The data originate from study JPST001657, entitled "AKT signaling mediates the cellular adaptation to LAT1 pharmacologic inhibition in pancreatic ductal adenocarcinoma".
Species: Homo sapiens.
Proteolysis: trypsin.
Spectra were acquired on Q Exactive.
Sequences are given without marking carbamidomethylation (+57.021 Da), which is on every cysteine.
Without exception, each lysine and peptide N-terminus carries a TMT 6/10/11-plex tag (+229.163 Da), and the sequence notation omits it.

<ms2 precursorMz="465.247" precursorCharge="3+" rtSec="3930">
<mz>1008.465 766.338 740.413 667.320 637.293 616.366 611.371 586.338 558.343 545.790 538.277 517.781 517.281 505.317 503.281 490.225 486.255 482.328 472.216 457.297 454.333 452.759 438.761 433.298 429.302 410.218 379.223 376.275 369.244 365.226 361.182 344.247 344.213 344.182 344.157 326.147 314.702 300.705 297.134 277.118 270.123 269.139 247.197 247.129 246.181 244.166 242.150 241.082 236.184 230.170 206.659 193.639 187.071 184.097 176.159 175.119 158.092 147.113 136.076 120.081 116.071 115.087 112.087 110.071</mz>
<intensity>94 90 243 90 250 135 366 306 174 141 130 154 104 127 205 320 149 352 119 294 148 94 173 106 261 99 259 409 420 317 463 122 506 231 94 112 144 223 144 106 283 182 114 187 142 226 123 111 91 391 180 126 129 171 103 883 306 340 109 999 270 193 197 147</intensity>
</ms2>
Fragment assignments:
y1	175.119
y3	361.182
y4	490.225
y5	637.293
y6	766.338
y8	1008.465
b1++	193.639
b3++	314.702
b4++	379.223
b5++	452.759
b6++	517.281
b7++	545.790
y1-NH3	158.092
y3-NH3	344.157
y4-H2O	472.216
b2-NH3	482.328
b3-NH3	611.371
b4-NH3	740.413
immonium R-NH3	112.087
immonium F	120.081
intact tag	230.170
Best candidate: RLEEFEGER
Assignment confidence: secure
Elemental formula: C57[13C]4H97N16[15N]O20 | Cleavages seen: 7 of 8 | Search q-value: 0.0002 | Protein: Golgin subfamily A member 3 (GOLGA3, Q08378) | Location: 673-681 | Taxon: Homo sapiens